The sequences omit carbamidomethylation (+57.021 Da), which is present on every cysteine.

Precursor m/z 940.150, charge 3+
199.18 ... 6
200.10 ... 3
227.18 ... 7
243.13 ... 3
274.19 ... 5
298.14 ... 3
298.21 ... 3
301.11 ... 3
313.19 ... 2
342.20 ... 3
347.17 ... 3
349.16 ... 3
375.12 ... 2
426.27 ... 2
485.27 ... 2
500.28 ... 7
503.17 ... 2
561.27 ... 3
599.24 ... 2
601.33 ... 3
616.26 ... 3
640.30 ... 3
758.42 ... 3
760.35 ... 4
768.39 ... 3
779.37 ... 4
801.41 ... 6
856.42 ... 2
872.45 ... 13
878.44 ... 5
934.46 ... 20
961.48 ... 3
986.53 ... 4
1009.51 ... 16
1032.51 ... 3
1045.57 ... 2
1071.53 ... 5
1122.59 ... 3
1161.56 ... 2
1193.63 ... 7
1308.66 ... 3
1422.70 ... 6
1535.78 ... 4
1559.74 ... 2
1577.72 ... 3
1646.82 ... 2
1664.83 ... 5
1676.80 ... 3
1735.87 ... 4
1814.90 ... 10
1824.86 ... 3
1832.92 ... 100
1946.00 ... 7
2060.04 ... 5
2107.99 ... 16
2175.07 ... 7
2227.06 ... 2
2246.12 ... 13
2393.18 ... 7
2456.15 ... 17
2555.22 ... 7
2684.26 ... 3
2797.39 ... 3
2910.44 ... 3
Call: LLAQFADNIPAELNDALHAEATPEVR (0.99)
Mods: none
Molecular formula: C124H196N34O41
Calculated monoisotopic mass: 2817.4297 Da
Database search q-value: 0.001
From protein: Pyruvate-flavodoxin oxidoreductase (nifJ, A0A7H8UJY2)
Residues: 900-925
Residues the ladder does not order: E20-A21, P23-E24, V25-R26
Peak labels: 199.18 [a2], 200.10 [internal AQ], 227.18 [b2], 243.13 [internal EL], 274.19 [y2], 298.14 [internal PAE], 298.21 [b3], 301.11 [internal ADN], 313.19 [internal LAQ], 347.17 [internal AQF], 426.27 [b4], 500.28 [y4], 601.33 [y5], 640.30 [internal PAELND], 768.39 [y14(2+)], 801.41 [y7], 856.42 [b8-NH3], 872.45 [y8], 986.53 [b9], 1009.51 [y9], 1122.59 [y10], 1193.63 [y11], 1308.66 [y12], 1422.70 [y13], 1535.78 [y14], 1646.82 [y15-H2O], 1664.83 [y15], 1735.87 [y16], 1814.90 [y17-H2O], 1832.92 [y17], 1946.00 [y18], 2060.04 [y19], 2175.07 [y20], 2246.12 [y21], 2393.18 [y22]

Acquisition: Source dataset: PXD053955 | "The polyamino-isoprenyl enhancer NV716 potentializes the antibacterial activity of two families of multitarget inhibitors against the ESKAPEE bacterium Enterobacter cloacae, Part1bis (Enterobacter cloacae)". Origin (species): Enterobacter cloacae. Experimental condition: strain: ATCC 23355; material: cell lysate; extract: streptavidin enrichment of click-labelled proteins. Digestion enzyme: trypsin. Note that the instrument was Q Exactive Plus. Fragment peaks have been charge-reduced to 1+ wherever their charge could be determined.